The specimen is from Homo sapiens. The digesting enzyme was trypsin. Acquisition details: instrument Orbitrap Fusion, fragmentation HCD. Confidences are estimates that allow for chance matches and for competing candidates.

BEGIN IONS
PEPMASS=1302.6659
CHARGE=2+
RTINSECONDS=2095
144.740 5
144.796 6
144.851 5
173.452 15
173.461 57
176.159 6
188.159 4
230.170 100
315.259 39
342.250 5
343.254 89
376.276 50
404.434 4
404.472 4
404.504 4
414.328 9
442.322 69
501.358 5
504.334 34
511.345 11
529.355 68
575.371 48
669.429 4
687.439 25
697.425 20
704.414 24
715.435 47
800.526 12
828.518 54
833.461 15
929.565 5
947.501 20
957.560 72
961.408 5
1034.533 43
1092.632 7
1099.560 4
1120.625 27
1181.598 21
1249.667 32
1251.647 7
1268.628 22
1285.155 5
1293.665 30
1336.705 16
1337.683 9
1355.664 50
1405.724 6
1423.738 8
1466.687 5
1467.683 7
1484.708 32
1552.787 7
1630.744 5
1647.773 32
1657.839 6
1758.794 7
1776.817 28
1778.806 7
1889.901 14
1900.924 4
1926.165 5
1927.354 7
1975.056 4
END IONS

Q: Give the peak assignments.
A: 230.170: intact tag; 315.259: a1; 343.254: b1; 376.276: y1; 414.328: a2; 442.322: b2; 501.358: a3; 504.334: y2; 511.345: b3-H2O; 529.355: b3; 575.371: y3; 687.439: a4; 697.425: b4-H2O; 704.414: y4; 715.435: b4; 800.526: a5; 828.518: b5; 833.461: y5; 929.565: a6; 947.501: y6; 957.560: b6; 1034.533: y7; 1092.632: a7; 1120.625: b7; 1181.598: y8; 1249.667: b8; 1268.628: y9; 1293.665: p-H2O(2+); 1336.705: b9; 1355.664: y10; 1405.724: b10-H2O; 1423.738: b10; 1466.687: y11-H2O; 1467.683: y11-NH3; 1484.708: y11; 1552.787: b11-H2O; 1630.744: y12-NH3; 1647.773: y12; 1657.839: b12; 1758.794: y13-H2O; 1776.817: y13; 1889.901: y14; 1900.924: b14

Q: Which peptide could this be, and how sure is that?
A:
  (tmt)-IVSWLEYESSFSNEEAQK(tmt) (confidence 99%)

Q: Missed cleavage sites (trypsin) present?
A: Zero missed sites.

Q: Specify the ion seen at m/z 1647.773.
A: At m/z 1647.773: y12, corresponding to the last 12 residues (YESSFSNEEAQK), charge 1+.

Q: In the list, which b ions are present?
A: b1, b2, b3, b4, b5, b6, b7, b8, b9, b10, b12 and b14.

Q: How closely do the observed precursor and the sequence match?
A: The calculated m/z equals 1302.6653; accordingly, the error equals +0.4 ppm.